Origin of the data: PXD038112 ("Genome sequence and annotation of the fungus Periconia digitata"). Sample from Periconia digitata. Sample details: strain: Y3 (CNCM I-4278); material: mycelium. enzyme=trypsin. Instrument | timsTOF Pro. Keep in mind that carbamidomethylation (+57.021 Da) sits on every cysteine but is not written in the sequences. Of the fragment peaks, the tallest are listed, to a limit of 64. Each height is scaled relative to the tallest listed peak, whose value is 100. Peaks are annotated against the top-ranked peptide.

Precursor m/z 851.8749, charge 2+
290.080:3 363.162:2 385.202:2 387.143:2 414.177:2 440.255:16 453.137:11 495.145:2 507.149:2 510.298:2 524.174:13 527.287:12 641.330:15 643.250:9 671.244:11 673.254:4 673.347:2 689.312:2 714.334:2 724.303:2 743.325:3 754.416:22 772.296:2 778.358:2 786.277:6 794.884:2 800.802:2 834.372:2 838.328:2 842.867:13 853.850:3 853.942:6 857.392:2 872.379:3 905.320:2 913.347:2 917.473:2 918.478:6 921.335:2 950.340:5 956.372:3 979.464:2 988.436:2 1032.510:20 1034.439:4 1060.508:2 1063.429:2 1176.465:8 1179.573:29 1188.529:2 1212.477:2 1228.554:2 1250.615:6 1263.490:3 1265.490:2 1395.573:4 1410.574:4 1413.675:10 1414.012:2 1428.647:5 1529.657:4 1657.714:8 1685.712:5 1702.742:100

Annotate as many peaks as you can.
| m/z | ion |
|---|---|
| 440.255 | y4 |
| 527.287 | y5 |
| 641.330 | y6 |
| 754.416 | y7 |
| 917.473 | y8 |
| 1032.510 | y9 |
| 1179.573 | y10 |
| 1250.615 | y11 |
| 1413.675 | y12 |
| 290.080 | b2 |
| 453.137 | b3 |
| 524.174 | b4 |
| 671.244 | b5 |
| 786.277 | b6 |
| 1176.465 | b9 |
| 1263.490 | b10 |
| 643.250 | a5 |
| 842.867 | p-H2O(2+) |
| 1702.742 | p |

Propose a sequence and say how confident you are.
* CEYAFDYLNSPPAR, 0.99

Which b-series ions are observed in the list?
b2, b3, b4, b5, b6, b9 and b10.

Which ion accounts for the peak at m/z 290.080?
The annotation at m/z 290.080 is b2, which stands for the first 2 residues (CE), charge 1+.

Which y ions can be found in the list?
y4, y5, y6, y7, y8, y9, y10, y11 and y12.

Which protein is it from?
Pyruvate dehydrogenase E1 component subunit beta (PDIGIT_LOCUS13560, A0A9W4XQC4), residues 328 to 341.